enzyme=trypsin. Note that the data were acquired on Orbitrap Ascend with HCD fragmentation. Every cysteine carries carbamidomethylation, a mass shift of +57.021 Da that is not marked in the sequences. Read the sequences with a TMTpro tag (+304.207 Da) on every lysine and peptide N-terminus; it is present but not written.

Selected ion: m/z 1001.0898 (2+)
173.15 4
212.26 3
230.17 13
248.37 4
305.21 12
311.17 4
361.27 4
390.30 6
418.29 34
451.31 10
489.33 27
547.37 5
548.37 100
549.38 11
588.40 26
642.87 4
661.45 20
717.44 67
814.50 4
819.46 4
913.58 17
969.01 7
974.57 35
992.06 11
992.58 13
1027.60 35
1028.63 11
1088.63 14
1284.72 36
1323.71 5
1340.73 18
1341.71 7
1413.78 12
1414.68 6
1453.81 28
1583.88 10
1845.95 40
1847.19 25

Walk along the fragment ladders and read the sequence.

The neutral mass of the precursor (m/z 1001.0898, 2+) is 2000.165 Da.

From a start of water plus a proton (19.018), the y ions read from the C-terminal end:
y1 451.31: +432.29 = K(+304.21)
y2 548.37: +97.06 = P
y3 661.45: +113.08 = L/I
y 974.57: +313.12 = a gap (residues unknown)
y 1088.63: +114.06 = N
y 1413.78: +325.15 = a gap (residues unknown)
y 1583.88: +170.10 = a gap, perhaps A + V, or G + L/I
From: last y ion; to: whole peptide (MH+); difference: 417.29 = L/I with the terminal +304.21

b ions: N-terminus first, starting mass one proton (1.007):
b1 418.29: +417.28 = L/I with the terminal +304.21
b2 489.33: +71.04 = A
b3 588.40: +99.07 = V
b4 717.44: +129.04 = E
b5 814.50: +97.06 = P
b6 913.58: +99.08 = V
b 1340.73: +427.15 = a gap (residues unknown)
b 1453.81: +113.08 = L/I
From the last b ion to the whole peptide (MH+ - H2O): 529.35 = a gap, perhaps K(+304.21) + P

Putting the steps together: LAVEPVN<313.12>LPK. This is not a full sequence. Each L may be isoleucine.

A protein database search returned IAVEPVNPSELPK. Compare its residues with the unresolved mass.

313.12 = PSE (calculated 313.127)
Calculated mass 2000.180 Da; observed 2000.165 Da.

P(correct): 0.99
Peaks accounted for:
- y1, 451.31
- y2, 548.37
- y3, 661.45
- y6, 974.57
- y7, 1088.63
- y9, 1284.72
- y9^2+, 642.87
- y10, 1413.78
- y12, 1583.88
- b1, 418.29
- b2, 489.33
- b3, 588.40
- b4, 717.44
- b5, 814.50
- b6, 913.58
- b7, 1027.60
- b10, 1340.73
- b11, 1453.81
- b10-NH3, 1323.71
- a1, 390.30
- prec-H2O^2+, 992.06
- prec-NH3^2+, 992.58
- internal-PVN, 311.17
- whole tag, 305.21